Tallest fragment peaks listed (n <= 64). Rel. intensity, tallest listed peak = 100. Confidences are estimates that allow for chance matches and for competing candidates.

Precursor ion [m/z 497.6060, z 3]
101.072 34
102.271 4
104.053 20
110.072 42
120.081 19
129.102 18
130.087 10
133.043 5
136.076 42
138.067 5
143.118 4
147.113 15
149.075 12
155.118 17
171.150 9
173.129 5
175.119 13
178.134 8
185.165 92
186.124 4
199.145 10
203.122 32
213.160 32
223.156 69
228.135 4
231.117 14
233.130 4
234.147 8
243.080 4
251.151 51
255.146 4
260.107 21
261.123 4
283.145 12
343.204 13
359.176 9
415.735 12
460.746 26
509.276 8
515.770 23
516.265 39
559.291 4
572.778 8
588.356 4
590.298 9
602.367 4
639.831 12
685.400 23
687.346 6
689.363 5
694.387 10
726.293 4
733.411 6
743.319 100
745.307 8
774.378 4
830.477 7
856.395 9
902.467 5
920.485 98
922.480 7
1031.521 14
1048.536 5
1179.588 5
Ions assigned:
ion	m/z
y7	920.49
a2	185.17
y8-NH3++	516.27
imm. Q	101.07
b2	213.16
int(VM-CO)	203.12
y7++	460.75
y8-H2O++	515.77
int(MQ)	260.11
imm. M	104.05
imm. F	120.08
y1-H2O	129.10
y1	147.11
int(VM)	231.12
y8-NH3	1031.52
y10++	639.83
y1-NH3	130.09
int(VV)	199.15
y5	694.39
y9++	590.30
int(VV-CO)	171.15
int(VMQ)	359.18
y4	509.28
y2	234.15
int(PEK[+57.0215]FQ)	687.35
y7-H2O	902.47
y9	1179.59
y11++	689.36
y8	1048.54
int(PEK[+57.0215]F)	559.29
int(PEK[+57.0215]FQS)	774.38
Candidate sequences:
- LVVMQPEK[+57.0215]FQSK (fairly confident, 90%)
Formula: C67H111N17O19S | Calculated mass: 1489.7963 Da | Mass error: -0.1 ppm | Bond coverage: 9 of 11 | Stretches of unproven order: P6-E7, F9-Q10

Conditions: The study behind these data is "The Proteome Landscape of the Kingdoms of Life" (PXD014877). Digestion of the proteins employed trypsin. Measured on Q Exactive (HCD).